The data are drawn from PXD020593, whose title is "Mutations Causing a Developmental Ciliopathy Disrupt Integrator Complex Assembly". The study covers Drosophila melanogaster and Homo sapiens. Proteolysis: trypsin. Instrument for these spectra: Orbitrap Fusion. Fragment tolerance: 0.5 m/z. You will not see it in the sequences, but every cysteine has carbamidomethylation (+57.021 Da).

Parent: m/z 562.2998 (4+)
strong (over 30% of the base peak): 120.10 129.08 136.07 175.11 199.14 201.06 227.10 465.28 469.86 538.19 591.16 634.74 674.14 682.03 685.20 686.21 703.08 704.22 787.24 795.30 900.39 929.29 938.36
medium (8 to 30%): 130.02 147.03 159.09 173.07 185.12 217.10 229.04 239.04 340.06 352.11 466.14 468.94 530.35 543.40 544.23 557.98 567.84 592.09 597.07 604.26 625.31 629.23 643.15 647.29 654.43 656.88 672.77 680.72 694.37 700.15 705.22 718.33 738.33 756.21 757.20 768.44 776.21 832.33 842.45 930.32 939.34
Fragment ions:
y_1 +R 175.11
y_5 591.16
y_6 +L 704.22
y_8 +PH 938.36
y_8 2+ 469.86
y_14 2+ 795.30
b_2 +GA 129.08
y_11-H2O 2+ 625.31
y_11 2+ or y_17 3+ 634.74
y_12 2+ or b_14 2+ 703.08
b_9 or y_15-H2O 2+ 842.45
precursor-H2O 4+ 557.98
y_6 iso1 705.22
y_8 iso1 939.34
Likeliest peptide: GATDLSIALHESIPHLSSLER [99%]
Formula: C97H160N28O33; Theoretical neutral mass: 2245.1703 Da; Intensity explained: 25%; Cleavages seen: 6 of 20; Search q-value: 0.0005; Protein's organism: Drosophila melanogaster; Neutral mass: 2245.170 Da